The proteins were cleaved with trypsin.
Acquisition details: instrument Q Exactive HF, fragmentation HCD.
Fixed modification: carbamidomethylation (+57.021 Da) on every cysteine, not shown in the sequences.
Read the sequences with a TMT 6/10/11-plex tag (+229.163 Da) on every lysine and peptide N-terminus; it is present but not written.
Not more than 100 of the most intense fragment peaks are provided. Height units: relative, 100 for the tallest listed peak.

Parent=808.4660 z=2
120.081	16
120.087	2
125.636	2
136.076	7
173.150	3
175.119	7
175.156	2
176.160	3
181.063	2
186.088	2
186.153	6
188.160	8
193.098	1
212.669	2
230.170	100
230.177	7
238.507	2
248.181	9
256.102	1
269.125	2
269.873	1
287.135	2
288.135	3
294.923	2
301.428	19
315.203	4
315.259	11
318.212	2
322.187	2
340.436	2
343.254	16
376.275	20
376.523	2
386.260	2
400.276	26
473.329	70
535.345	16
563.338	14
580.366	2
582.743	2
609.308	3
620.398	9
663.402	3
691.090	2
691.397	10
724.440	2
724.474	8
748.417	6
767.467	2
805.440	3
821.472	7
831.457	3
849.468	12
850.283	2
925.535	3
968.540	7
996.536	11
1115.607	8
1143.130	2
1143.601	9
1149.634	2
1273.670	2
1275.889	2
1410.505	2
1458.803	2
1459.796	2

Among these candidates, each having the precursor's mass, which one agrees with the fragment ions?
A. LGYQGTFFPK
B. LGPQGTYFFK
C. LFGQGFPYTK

The peptide is LGYQGTFFPK (A). Counting the matched b and y ions gives 14 for A, 4 for B and 3 for C.

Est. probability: 99%
Identified fragments: 120.08 (F immonium); 136.08 (Y immonium); 186.09 (internal-QG); 230.17 (intact tag); 269.13 (internal-QGT-H2O); 287.14 (internal-QGT); 315.26 (a1); 343.25 (b1); 376.28 (y1); 400.28 (b2); 473.33 (y2); 535.35 (a3); 563.34 (b3); 620.40 (y3); 663.40 (a4); 691.40 (b4); 748.42 (b5); 767.47 (y4); 821.47 (a6); 831.46 (b6-H2O); 849.47 (b6); 925.54 (y6); 968.54 (a7); 996.54 (b7); 1115.61 (a8); 1143.60 (b8); 1273.67 (y9)